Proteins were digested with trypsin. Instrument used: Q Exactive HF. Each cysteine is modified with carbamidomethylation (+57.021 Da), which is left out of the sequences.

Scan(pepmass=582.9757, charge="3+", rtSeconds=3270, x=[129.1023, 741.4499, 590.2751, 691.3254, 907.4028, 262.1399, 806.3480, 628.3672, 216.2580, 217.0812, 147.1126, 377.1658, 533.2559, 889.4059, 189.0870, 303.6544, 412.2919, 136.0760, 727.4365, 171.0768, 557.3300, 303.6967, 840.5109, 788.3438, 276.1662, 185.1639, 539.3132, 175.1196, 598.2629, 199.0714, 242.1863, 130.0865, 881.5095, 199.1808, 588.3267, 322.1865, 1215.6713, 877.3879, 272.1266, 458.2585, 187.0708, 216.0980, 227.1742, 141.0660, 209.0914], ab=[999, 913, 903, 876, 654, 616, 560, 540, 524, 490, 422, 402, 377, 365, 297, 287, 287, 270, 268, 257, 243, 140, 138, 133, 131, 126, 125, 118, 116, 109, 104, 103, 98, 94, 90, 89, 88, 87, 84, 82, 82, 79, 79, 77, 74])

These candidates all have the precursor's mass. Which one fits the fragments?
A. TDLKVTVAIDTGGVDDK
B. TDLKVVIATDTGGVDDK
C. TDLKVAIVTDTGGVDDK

C, that is, TDLKVAIVTDTGGVDDK.

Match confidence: 99%
Peak assignments:
147.1126  y1
262.1399  y2
377.1658  y3
189.0870  y3^2
533.2559  y5
590.2751  y6
691.3254  y7
806.3480  y8
907.4028  y9
217.0812  b2
458.2585  b4
557.3300  b5
628.3672  b6
741.4499  b7
840.5109  b8
129.1023  y1-H2O
130.0865  y1-NH3
788.3438  y8-H2O
199.0714  b2-H2O
539.3132  b5-H2O
216.0980  internal TGG
242.1863  internal LK
412.2919  internal LKVA